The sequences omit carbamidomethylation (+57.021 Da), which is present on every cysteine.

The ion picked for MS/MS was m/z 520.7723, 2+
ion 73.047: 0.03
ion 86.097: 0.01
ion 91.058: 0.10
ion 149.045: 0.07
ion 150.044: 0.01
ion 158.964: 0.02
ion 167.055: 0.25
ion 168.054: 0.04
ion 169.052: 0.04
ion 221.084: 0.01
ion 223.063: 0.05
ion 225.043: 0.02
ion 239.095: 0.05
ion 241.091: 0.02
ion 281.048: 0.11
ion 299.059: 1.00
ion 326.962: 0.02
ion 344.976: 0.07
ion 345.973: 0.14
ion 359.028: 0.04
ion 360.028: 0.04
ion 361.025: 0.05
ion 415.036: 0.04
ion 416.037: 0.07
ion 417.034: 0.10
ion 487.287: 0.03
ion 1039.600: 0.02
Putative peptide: DNGPGIPKDK (prob. 60%)
Identified fragments:
ion	m/z
imm L/I	86.097
y(4)	487.287

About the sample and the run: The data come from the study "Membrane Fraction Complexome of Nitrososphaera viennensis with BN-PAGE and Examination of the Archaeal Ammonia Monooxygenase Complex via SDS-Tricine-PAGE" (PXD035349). Sample: Nitrososphaera viennensis EN76. Conditions of this sample: strain: EN76; material: membrane fraction; medium: freshwater medium with ammonium chloride and pyruvate; setting: continuous bioreactor culture; extract: n-dodecyl-beta-D-maltoside solubilised membrane proteins, gel bands. Protease: trypsin. Run on Q Exactive HF. Note that fragments of known charge are reported as if singly charged.